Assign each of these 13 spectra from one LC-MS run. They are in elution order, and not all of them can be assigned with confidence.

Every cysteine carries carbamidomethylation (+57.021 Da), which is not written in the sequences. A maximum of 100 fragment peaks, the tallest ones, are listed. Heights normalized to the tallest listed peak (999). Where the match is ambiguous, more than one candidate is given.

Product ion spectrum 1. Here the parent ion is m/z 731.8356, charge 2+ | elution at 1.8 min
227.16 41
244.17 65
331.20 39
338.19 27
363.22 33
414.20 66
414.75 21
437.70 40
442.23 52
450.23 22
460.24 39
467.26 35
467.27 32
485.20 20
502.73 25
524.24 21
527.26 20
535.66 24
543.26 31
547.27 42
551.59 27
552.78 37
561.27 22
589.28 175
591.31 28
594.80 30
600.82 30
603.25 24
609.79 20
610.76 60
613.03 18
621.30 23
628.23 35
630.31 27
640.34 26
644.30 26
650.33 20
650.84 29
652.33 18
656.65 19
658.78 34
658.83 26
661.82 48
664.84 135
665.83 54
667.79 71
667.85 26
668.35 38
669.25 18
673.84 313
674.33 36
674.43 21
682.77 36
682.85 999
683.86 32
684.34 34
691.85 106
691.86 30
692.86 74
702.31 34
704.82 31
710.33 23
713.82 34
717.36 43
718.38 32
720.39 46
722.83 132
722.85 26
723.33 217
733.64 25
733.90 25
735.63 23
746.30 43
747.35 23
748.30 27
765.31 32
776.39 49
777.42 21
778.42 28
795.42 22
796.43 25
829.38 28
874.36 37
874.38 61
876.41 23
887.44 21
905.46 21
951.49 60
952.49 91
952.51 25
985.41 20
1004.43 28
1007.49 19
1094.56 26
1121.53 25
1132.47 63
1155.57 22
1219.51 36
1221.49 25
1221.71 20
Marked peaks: 244.17 [y2+], 331.20 [y3+], 414.20 [b4-H3PO4+], 437.70 [b7++], 442.23 [y4-H2O+], 460.24 [y4+], 524.24 [internal-HKEE], 561.27 [b10-H3PO4++], 589.28 [y5+], 609.79 [b11-H3PO4++], 621.30 [internal-PHKEE], 658.78 [b11++], 682.85 [precursor-H3PO4++], 717.36 [y6+], 722.83 [precursor-H2O++], 723.33 [precursor-NH3++], 746.30 [b6+], 874.38 [b7+], 905.46 [b8-H3PO4+], 951.49 [y8+], 985.41 [b8-H2O+], 1121.53 [b10-H3PO4+], 1132.47 [b9+], 1219.51 [b10+]
Putative IDs:
#1 RTSS[+79.9663]PHKEESPK - 85%
#2 RTS[+79.9663]SPHKEESPK - 10%
#3 RT[+79.9663]SSPHKEESPK - 5%
Elemental formula: C57H96N19O24P | Bond coverage: 7 of 11 | Order not shown by the fragments: R1-S4, P5-H6

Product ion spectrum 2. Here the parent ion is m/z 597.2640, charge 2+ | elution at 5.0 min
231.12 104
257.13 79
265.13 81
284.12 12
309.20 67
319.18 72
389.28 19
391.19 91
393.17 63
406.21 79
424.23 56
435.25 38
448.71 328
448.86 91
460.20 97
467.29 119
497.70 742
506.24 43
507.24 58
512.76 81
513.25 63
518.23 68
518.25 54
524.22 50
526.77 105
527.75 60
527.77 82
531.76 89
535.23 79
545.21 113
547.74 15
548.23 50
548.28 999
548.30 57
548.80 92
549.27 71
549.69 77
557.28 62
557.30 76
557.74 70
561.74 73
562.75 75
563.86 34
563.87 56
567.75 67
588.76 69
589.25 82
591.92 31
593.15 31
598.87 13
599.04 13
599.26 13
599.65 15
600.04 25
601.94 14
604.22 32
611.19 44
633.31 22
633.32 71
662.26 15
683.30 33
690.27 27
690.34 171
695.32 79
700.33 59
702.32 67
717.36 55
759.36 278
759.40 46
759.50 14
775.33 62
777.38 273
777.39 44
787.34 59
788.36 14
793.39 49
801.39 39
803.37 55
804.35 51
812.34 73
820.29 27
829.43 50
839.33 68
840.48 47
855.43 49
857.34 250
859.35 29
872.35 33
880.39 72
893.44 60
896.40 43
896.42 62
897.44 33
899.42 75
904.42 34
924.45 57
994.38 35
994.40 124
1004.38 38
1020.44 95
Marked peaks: 309.20 [a3+], 319.18 [b3-H2O+], 391.19 [y3+], 393.17 [b7-H2O++], 406.21 [b4-H3PO4+], 448.71 [y8-H3PO4++], 497.70 [y8++], 512.76 [y9-H3PO4++], 548.28 [precursor-H3PO4++], 561.74 [y9++], 588.76 [precursor-NH3++], 633.32 [y5+], 690.27 [b6+], 690.34 [y6+], 759.36 [y7-H3PO4+], 839.33 [y7-H2O+], 857.34 [y7+], 872.35 [b8-H2O+], 896.42 [y8-H3PO4+], 994.40 [y8+]
Putative IDs:
#1 AKHS[+79.9663]GEISER - 99%
Elemental formula: C45H77N16O20P | Bond coverage: 7 of 9 | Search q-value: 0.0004 | Order not shown by the fragments: S8-R10

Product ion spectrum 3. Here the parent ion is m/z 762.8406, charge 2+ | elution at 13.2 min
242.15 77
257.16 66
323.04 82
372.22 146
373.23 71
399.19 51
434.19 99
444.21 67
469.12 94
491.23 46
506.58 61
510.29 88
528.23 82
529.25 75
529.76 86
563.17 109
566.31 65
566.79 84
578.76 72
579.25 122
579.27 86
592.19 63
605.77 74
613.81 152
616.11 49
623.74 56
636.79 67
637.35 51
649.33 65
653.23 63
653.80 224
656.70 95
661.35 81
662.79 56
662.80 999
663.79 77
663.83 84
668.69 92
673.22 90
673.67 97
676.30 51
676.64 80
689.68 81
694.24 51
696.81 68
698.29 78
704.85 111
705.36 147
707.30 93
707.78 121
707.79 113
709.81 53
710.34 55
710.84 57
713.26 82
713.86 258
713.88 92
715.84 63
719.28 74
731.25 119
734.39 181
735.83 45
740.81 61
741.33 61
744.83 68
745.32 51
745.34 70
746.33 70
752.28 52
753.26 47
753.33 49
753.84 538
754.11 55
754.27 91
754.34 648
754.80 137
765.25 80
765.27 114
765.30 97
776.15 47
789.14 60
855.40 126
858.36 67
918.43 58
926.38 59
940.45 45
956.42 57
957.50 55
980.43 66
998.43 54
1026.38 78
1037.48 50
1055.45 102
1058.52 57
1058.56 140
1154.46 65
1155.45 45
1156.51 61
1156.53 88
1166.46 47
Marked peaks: 372.22 [y3+], 528.23 [y9++], 529.76 [y10-H3PO4++], 578.76 [y10++], 605.77 [y11-NH3++], 613.81 [y12-H3PO4++], 637.35 [y5+], 649.33 [y13-H3PO4++], 653.80 [y12-H2O++], 662.80 [y12++], 713.86 [precursor-H3PO4++], 734.39 [y6+], 753.84 [precursor-H2O++], 754.34 [precursor-NH3++], 918.43 [b10-H3PO4+], 957.50 [y9-H3PO4+], 980.43 [y8-H2O+], 998.43 [y8+], 1055.45 [y9+], 1058.52 [y10-H3PO4+], 1156.51 [y10+]
Putative IDs:
#1 EAPATGPS[+79.9663]PQHPQK - 99%
Elemental formula: C62H98N19O24P | Bond coverage: 7 of 13 | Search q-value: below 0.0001 | Order not shown by the fragments: E1-A2, P3-A4, P7-S8, Q10-H11, P12-K14

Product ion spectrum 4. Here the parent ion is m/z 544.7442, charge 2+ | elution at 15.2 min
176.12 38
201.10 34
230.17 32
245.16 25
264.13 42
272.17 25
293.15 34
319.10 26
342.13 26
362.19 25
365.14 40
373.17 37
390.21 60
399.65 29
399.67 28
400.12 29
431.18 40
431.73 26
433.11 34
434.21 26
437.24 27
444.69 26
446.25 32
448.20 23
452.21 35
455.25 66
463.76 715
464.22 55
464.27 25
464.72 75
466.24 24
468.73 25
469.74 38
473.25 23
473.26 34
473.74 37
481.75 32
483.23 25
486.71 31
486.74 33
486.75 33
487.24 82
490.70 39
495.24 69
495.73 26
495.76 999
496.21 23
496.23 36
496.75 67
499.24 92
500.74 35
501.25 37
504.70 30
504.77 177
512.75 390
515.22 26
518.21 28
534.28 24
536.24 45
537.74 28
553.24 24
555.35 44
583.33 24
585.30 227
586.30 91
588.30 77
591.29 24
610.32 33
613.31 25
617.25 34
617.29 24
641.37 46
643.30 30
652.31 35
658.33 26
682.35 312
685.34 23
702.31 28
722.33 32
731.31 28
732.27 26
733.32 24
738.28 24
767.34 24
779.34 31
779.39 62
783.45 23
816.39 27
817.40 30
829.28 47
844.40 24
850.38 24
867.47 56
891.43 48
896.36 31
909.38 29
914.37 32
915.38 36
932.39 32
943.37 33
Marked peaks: 495.76 [precursor-H3PO4++], 496.21 [y4+], 512.75 [precursor-CH4SO++], 536.24 [precursor-NH3++], 553.24 [y5+], 588.30 [y6-CH4SO+], 652.31 [y6+], 767.34 [b7+], 816.39 [b8-H3PO4+], 850.38 [b8-CH4SO+], 896.36 [b8-H2O+], 914.37 [b8+], 915.38 [b8+ isotope], 932.39 [y8+]
Putative IDs:
#1 RLS[+79.9663]VGSSM[+15.9949]R - 85%
#2 RLSVGS[+79.9663]SM[+15.9949]R - 10%
Elemental formula: C39H74N15O17PS | Bond coverage: 6 of 8 | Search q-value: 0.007 | Order not shown by the fragments: L2-S3

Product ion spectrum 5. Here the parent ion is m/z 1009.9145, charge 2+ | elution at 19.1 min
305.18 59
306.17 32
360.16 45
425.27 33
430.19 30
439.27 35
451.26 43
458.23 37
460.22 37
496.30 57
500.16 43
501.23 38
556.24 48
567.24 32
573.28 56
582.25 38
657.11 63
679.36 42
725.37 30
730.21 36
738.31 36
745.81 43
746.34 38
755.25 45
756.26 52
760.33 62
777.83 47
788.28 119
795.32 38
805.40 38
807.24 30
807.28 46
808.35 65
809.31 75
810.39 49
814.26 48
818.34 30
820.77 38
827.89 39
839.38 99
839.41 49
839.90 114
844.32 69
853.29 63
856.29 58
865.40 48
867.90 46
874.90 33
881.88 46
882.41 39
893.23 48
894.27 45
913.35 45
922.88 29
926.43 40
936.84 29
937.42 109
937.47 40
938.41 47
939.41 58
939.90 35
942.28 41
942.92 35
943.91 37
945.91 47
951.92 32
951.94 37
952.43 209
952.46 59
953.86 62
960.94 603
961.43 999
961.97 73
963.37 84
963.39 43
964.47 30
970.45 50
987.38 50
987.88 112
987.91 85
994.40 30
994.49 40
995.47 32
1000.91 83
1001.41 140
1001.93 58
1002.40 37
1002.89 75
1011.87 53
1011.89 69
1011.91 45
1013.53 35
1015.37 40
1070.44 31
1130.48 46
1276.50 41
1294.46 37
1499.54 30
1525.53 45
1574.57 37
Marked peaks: 425.27 [y3+], 460.22 [y8-H2O++], 496.30 [y4+], 725.37 [y6+], 755.25 [b6+], 839.38 [y14++], 856.29 [b7+], 922.88 [b16++], 926.43 [y16++], 937.47 [y8+], 960.94 [precursor-H3PO4++], 961.43 [precursor-H3PO4++ isotope], 1000.91 [precursor-H2O++], 1001.41 [precursor-NH3++], 1294.46 [b11+]
Putative IDs:
#1 S[+79.9663]SSPCRTPEPDNDAHLR - 90%
#2 SSS[+79.9663]PCRTPEPDNDAHLR - 5%
Elemental formula: C77H124N27O33PS | Bond coverage: 9 of 16 | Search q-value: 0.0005 | Order not shown by the fragments: P4-R6, P8-E9, P10-D11, N12-D13, H15-L16

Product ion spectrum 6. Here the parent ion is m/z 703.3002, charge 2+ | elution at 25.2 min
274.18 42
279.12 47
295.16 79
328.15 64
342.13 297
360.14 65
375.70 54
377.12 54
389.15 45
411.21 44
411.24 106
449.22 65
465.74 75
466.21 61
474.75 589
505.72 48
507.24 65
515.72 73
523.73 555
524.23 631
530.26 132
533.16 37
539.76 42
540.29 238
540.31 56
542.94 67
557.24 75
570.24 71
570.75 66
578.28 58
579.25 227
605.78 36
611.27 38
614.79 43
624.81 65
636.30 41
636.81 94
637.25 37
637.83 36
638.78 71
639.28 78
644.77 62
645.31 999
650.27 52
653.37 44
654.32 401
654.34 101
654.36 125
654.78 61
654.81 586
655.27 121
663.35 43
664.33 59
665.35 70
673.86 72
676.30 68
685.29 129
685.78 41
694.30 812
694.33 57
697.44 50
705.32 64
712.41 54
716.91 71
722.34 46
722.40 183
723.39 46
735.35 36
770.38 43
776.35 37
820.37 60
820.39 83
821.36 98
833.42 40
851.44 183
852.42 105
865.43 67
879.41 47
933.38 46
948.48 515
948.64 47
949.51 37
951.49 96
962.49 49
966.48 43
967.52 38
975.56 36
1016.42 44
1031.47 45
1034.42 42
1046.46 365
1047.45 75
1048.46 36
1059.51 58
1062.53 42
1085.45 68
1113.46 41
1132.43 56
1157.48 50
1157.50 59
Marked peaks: 274.18 [y2+], 328.15 [internal-TEP], 342.13 [b3-H2O+], 360.14 [b3+], 411.24 [y3+], 466.21 [y7-H2O++], 474.75 [y8-H3PO4++], 523.73 [y8++], 524.23 [y8++ isotope], 540.29 [y4+], 579.25 [y9-H2O++], 638.78 [y10++], 639.28 [y10++ isotope], 653.37 [y5+], 654.32 [precursor-H3PO4++], 655.27 [b6-H3PO4+], 694.30 [precursor-H2O++], 722.40 [y6-H3PO4+], 820.37 [y6+], 851.44 [y7-H3PO4+], 948.48 [y8-H3PO4+], 1046.46 [y8+], 1132.43 [b9+], 1157.50 [y9-H2O+]
Putative IDs:
#1 ETEPES[+79.9663]LEHVR - 99%
Elemental formula: C55H89N16O25P | Bond coverage: 7 of 10 | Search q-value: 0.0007 | Order not shown by the fragments: T2-E3, P4-E5, V10-R11

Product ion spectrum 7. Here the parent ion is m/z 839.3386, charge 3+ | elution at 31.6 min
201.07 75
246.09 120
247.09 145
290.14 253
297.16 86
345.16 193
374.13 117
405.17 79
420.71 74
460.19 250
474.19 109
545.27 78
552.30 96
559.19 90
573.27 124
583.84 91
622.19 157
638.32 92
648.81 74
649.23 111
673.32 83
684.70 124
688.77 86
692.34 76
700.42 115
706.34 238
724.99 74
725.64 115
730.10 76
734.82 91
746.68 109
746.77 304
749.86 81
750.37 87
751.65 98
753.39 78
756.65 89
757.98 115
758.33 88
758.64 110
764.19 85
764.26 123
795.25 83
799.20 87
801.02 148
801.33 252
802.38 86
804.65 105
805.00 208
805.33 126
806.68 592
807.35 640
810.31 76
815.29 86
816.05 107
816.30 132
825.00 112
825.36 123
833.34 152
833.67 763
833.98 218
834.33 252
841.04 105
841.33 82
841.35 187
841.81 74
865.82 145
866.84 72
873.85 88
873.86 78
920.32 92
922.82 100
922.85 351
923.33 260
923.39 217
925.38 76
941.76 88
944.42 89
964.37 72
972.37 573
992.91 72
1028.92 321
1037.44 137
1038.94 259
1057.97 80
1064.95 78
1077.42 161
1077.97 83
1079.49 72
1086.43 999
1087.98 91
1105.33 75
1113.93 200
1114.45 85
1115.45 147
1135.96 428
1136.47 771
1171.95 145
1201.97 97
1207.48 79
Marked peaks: 246.09 [b2+], 290.14 [y2+], 345.16 [b3+], 405.17 [y3+], 460.19 [b4+], 545.27 [a5+], 573.27 [b5+], 649.23 [y5+], 706.34 [b12++], 746.77 [y12++], 749.86 [b13++], 750.37 [b13++ isotope], 764.26 [y6+], 801.33 [y20+++], 806.68 [precursor-H3PO4+++], 815.29 [y13++], 833.34 [precursor-H2O+++], 833.67 [precursor-NH3+++], 865.82 [y14++], 873.85 [y15-H3PO4++], 920.32 [y8-H3PO4+], 922.85 [y15++], 923.39 [y16-H3PO4++], 925.38 [b16-H2O++], 972.37 [y16++], 1028.92 [y17++], 1037.44 [y18-H3PO4++], 1064.95 [b19-H3PO4++], 1077.42 [y18-H2O++], 1086.43 [y18++], 1105.33 [y9+], 1113.93 [b19++], 1135.96 [y19++]
Putative IDs:
#1 NMVDLVNTHHLHSSS[+79.9663]DDEDDR - 50%
#2 NMVDLVNTHHLHSS[+79.9663]SDDEDDR - 40%
#3 NMVDLVNTHHLHS[+79.9663]SSDDEDDR - 10%

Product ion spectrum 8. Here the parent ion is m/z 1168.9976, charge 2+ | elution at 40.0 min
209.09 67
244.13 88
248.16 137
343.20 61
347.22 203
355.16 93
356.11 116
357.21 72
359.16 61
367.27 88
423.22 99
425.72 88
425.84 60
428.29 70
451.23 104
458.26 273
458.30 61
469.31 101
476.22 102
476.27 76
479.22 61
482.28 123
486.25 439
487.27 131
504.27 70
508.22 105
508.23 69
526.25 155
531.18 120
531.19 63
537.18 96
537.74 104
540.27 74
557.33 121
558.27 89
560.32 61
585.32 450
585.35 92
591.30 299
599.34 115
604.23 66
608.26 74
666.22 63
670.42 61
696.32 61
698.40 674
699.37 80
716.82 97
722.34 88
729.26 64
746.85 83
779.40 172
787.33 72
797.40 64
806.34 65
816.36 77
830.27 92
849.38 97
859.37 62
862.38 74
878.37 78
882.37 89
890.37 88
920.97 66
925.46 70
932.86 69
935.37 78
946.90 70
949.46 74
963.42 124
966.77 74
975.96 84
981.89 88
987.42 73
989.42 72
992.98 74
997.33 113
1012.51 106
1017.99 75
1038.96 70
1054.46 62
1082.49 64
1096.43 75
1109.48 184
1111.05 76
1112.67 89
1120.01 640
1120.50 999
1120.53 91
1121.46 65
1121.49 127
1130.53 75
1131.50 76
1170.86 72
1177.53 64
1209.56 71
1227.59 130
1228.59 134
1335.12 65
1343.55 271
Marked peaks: 244.13 [b2+], 248.16 [y2+], 347.22 [y3+], 357.21 [b3+], 458.26 [y4-H2O+], 476.27 [y4+], 486.25 [b4+], 537.18 [internal-DYEE], 585.32 [b5+], 591.30 [y5+], 698.40 [b6+], 849.38 [y7+], 882.37 [b15-H3PO4++], 946.90 [b16-H3PO4++], 981.89 [y16-H2O++], 1096.43 [y18-NH3++], 1109.48 [b9+], 1120.01 [precursor-H3PO4++], 1120.50 [precursor-H3PO4++ isotope], 1227.59 [b11-H3PO4+], 1228.59 [b11-H3PO4+ isotope], 1343.55 [y11+]
Putative IDs:
#1 KDIEVLS[+79.9663]EDTDYEEDEVTK - 98%
Elemental formula: C95H150N21O45P | Bond coverage: 12 of 18 | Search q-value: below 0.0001 | Order not shown by the fragments: K1-D2, S7-E8, T10-Y12, T18-K19

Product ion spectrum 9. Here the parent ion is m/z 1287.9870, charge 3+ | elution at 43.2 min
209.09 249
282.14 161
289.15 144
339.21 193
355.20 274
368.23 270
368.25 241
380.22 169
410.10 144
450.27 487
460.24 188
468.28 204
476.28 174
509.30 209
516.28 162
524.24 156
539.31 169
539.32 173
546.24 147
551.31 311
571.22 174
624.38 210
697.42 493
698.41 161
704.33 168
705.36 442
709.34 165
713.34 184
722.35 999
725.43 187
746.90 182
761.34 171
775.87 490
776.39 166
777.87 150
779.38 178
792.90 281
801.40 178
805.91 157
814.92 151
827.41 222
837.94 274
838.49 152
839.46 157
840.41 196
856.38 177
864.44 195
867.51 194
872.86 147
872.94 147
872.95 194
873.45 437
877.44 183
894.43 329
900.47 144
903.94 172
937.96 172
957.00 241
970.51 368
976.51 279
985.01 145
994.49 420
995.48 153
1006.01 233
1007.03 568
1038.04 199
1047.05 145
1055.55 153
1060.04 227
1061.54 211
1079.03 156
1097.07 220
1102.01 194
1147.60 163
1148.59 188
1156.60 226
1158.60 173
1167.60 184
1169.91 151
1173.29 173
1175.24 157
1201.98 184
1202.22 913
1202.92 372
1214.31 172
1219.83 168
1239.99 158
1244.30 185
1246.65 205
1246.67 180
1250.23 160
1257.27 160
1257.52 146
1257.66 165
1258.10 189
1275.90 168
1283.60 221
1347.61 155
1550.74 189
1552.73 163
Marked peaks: 468.28 [internal-PLASV], 524.24 [y4+], 624.38 [y6-H3PO4+], 697.42 [b7+], 704.33 [y6-H2O+], 722.35 [y6+], 725.43 [y7-H3PO4+], 775.87 [y15++], 792.90 [b16-NH3++], 801.40 [b16++], 894.43 [y8+], 970.51 [b20++], 1006.01 [b21++], 1047.05 [b22-NH3++], 1055.55 [b22++], 1060.04 [y21++], 1097.07 [b23-H2O++], 1147.60 [b24-H2O++], 1156.60 [b24++], 1246.65 [b26-H2O++], 1550.74 [y15+]
Putative IDs:
#1 TKPLASVTNANTSSTQAAPVAVTTPTVSSGQATPTS[+79.9663]PIK - 85%
Elemental formula: C161H274N45O62P | Bond coverage: 10 of 38 | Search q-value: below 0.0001 | Order not shown by the fragments: T1-V7, T8-Q16, P19-V20, P25-Q31, A32-T33, P34-T35, S36-K39

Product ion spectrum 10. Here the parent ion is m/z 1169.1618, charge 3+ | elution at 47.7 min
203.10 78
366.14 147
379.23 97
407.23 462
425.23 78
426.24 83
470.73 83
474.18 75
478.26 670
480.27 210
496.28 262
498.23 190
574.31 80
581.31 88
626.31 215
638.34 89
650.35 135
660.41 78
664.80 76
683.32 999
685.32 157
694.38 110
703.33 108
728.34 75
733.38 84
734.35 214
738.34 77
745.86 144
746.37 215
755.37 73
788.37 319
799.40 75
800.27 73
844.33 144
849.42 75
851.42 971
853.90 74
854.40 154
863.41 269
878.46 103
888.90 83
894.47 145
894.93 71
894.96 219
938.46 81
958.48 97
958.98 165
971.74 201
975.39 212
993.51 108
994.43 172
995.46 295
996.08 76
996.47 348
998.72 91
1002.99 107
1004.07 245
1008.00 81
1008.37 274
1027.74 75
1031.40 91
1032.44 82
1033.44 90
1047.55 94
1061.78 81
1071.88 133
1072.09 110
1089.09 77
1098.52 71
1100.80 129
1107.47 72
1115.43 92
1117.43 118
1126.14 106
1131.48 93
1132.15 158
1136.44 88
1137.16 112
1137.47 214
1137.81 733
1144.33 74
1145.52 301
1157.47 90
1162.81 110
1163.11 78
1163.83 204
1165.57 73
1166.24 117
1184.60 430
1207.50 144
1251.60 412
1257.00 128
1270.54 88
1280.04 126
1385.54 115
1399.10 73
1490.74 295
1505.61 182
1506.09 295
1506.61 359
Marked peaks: 407.23 [b4-H2O+], 425.23 [b4+], 478.26 [b5-H2O+], 496.28 [b5+], 498.23 [internal-PGSAGQ], 650.35 [b7+], 683.32 [y6+], 851.42 [y8+], 938.46 [y9+], 993.51 [b11+], 995.46 [y10+], 996.47 [y10+ isotope], 1132.15 [y32+++], 1257.00 [y22++], 1505.61 [y28++]
Putative IDs:
#1 [-17.0265]-QVLTAPGSAGQPRS[+79.9663]EDEDS[+79.9663]LEEAGSPAPGPCPR - 55%
#2 [-17.0265]-QVLTAPGS[+79.9663]AGQPRS[+79.9663]EDEDSLEEAGSPAPGPCPR - 15%
#3 [-17.0265]-QVLTAPGS[+79.9663]AGQPRSEDEDS[+79.9663]LEEAGSPAPGPCPR - 15%

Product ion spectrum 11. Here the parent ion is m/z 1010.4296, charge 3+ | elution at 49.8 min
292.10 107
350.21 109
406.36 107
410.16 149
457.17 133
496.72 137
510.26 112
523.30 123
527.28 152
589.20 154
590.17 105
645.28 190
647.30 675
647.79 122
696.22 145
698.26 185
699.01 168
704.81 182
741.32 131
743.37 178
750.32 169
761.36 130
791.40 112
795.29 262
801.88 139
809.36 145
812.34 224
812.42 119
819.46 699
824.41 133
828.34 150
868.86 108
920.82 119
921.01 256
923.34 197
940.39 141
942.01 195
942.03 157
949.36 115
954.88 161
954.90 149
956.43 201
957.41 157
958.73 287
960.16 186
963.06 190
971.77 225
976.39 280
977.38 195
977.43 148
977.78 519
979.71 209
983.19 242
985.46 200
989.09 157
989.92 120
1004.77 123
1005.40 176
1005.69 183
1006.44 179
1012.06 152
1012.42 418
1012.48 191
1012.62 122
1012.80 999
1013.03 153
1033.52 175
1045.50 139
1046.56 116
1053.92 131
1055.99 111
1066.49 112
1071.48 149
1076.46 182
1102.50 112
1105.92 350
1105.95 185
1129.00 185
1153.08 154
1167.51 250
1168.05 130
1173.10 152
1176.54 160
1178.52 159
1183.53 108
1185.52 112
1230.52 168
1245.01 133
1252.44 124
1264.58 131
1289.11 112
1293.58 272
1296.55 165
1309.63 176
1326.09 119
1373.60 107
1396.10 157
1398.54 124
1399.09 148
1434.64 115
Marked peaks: 457.17 [internal-M[+15.9949]DPP], 590.17 [b5-H2O+], 647.30 [y11++], 698.26 [b12++], 704.81 [y12++], 761.36 [y13++], 819.46 [y7+], 868.86 [b15++], 923.34 [b8+], 977.78 [precursor-H3PO4+++], 1004.77 [precursor-NH3+++], 1105.92 [b19++], 1168.05 [y20++], 1178.52 [y10-H2O+], 1293.58 [y11+]
Putative IDs:
#1 VGHM[+15.9949]S[+79.9663]SVELDDELLDPDM[+15.9949]DPPHPFPK - 50%
#2 VGHM[+15.9949]SS[+79.9663]VELDDELLDPDM[+15.9949]DPPHPFPK - 35%

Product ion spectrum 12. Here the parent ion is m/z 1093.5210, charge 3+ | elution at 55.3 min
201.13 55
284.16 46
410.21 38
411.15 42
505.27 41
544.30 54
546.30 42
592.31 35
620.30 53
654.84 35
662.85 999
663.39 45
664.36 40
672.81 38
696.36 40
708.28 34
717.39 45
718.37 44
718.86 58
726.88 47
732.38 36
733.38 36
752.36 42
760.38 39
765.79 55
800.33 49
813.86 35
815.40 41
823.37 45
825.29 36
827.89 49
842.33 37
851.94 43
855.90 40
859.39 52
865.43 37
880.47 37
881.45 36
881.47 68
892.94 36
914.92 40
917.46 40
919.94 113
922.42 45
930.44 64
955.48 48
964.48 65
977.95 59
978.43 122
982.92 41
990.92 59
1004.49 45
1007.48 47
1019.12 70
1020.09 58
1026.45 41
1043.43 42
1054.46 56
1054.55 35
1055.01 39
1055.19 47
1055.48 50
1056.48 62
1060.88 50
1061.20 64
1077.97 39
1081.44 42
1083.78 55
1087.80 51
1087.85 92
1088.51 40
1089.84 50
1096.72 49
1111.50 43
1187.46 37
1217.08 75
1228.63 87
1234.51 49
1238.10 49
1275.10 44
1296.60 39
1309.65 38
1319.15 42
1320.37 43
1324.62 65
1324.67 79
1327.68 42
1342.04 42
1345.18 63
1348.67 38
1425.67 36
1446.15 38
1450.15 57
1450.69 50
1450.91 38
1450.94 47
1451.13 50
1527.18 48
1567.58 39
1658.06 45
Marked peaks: 201.13 [b2+], 284.16 [b3-H2O+], 505.27 [internal-PPPVN], 544.30 [b5+], 620.30 [y5+], 662.85 [y12++], 718.37 [y13-NH3++], 726.88 [y13++], 732.38 [b7+], 733.38 [y6+], 800.33 [b14-NH3++], 880.47 [y16++], 977.95 [b17++], 1007.48 [y18++], 1026.45 [b18++], 1060.88 [precursor-H3PO4+++], 1087.85 [precursor-NH3+++], 1319.15 [y24-H3PO4++], 1324.62 [y23++], 1324.67 [y12+]
Putative IDs:
#1 SLTEISTDFDRSS[+79.9663]PPLQPPPVNSLTTENR - 75%
#2 SLTEISTDFDRS[+79.9663]SPPLQPPPVNSLTTENR - 10%

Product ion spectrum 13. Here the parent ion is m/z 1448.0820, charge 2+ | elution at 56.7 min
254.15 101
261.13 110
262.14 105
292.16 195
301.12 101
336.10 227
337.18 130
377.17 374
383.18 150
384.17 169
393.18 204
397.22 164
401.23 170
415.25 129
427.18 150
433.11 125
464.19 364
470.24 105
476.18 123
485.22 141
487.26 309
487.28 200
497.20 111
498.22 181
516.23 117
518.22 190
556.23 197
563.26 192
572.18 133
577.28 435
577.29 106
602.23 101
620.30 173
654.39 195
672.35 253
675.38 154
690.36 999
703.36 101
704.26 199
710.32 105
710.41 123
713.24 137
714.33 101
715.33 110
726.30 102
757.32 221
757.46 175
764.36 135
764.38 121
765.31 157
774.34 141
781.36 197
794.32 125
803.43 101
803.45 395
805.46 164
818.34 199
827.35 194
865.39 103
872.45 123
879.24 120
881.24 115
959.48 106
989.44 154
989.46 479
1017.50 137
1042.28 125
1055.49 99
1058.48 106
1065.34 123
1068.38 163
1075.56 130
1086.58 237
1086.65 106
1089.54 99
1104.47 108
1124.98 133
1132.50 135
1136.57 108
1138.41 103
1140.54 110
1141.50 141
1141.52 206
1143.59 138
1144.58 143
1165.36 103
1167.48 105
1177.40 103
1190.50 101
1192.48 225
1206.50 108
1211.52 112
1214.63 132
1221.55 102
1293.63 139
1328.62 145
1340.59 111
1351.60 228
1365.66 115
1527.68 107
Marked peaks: 254.15 [b3-CH4SO+], 261.13 [b2+], 262.14 [y2+], 336.10 [internal-GT[+79.9663]P], 377.17 [y3+], 464.19 [y4+], 577.28 [y5+], 672.35 [y12++], 690.36 [y6+], 803.45 [y7+], 827.35 [b8-H3PO4+], 1086.58 [y9+], 1143.59 [y10+], 1144.58 [y10+ isotope], 1190.50 [y21-NH3++], 1214.63 [y11+]
Putative IDs:
#1 M[+15.9949]LGT[+79.9663]PEEAES[+79.9663]SEDEAGPWILLSDDK - 35%
#2 M[+15.9949]LGTPEEAES[+79.9663]S[+79.9663]EDEAGPWILLSDDK - 30%
#3 M[+15.9949]LGT[+79.9663]PEEAESS[+79.9663]EDEAGPWILLSDDK - 30%

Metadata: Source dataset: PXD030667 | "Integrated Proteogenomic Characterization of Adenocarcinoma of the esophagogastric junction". Derived from Homo sapiens. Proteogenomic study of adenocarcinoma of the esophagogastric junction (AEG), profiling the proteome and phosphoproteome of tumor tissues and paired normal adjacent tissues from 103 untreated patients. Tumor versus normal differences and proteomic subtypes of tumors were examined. Peptides were produced with trypsin as the protease. The mass spectrometer used for acquisition was autoflex.